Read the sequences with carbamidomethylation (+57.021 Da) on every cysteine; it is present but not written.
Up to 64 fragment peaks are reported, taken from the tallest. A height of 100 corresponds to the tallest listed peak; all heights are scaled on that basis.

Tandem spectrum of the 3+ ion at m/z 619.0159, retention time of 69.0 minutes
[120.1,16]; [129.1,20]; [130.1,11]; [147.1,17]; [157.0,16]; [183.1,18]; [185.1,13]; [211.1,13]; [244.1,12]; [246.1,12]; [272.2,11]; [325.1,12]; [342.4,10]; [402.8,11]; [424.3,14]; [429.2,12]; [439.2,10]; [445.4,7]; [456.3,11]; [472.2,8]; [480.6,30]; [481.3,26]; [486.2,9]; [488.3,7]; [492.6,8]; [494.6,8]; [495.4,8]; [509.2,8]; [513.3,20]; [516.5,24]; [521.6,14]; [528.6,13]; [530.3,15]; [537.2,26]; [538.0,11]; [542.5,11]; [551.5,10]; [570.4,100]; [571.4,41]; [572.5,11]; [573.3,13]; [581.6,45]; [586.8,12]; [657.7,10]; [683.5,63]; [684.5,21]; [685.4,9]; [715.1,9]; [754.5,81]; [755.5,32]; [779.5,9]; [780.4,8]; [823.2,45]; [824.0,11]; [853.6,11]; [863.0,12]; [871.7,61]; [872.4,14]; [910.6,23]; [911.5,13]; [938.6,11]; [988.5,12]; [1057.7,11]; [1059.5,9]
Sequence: IPSEDKQFGVALGGPIVK - almost certain, 99%
Precursor error: +0.4 ppm
Share of listed intensity explained: 61%
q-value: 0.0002
Source protein: TonB-dependent receptor (N4G62_12820, A0ABU5LSJ4)
Order taken from the database: K6-Q7, P15-I16
Peak assignments:
y1 147.1
y2 246.1
y4 456.3
y5 513.3
y6 570.4
y7 683.5
y8 754.5
y9 853.6
y10 910.6
y11 1057.7
y13²⁺ 657.7
y14²⁺ 715.1
y15²⁺ 779.5
y16²⁺ 823.2
y17²⁺ 871.7
y17³⁺ 581.6
b2 211.1
b10²⁺ 551.5
b11²⁺ 586.8
y1-H2O 129.1
y5-H2O 495.4
a2 183.1
Imm-F 120.1
y6+i 571.4
y7+i 684.5
y8+i 755.5
y10+i 911.5

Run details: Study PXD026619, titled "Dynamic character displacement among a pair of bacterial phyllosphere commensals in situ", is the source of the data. The study covers Rhizobium sp. Leaf68 and Sphingomonas sp. Leaf257. The proteins underwent trypsin digestion. The fragmentation method was HCD, and the measurements were made on Orbitrap Fusion. Expect fragment mass errors of up to 0.5 m/z.